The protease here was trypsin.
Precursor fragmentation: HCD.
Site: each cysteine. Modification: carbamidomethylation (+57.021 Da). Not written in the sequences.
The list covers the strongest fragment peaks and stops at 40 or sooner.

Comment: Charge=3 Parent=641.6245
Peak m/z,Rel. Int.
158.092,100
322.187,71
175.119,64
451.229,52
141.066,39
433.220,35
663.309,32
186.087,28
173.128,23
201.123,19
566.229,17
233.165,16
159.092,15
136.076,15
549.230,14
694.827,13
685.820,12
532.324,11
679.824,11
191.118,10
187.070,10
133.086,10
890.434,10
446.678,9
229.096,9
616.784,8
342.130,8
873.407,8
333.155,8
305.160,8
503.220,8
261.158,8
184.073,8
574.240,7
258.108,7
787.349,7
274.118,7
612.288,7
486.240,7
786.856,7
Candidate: NAFSDFSLLNLPDEFR and a calcium ion in place of two protons (+37.947 Da), position not fixed by the fragments (uncertain)
Measured neutral mass: 1921.852 Da
Interpreted peaks: y1 at 175.119, y2 at 322.187, y3 at 451.229, y5 at 663.309, y7 at 890.434, b2 at 186.087, b3 at 333.155, y3-H2O at 433.220, y4-NH3 at 549.230, y7-NH3 at 873.407, y13-H2O^2 at 786.856, y13-NH3^2 at 787.349, a2 at 158.092, a3 at 305.160, internal SL-CO at 173.128, internal SL at 201.123, internal PDE at 342.130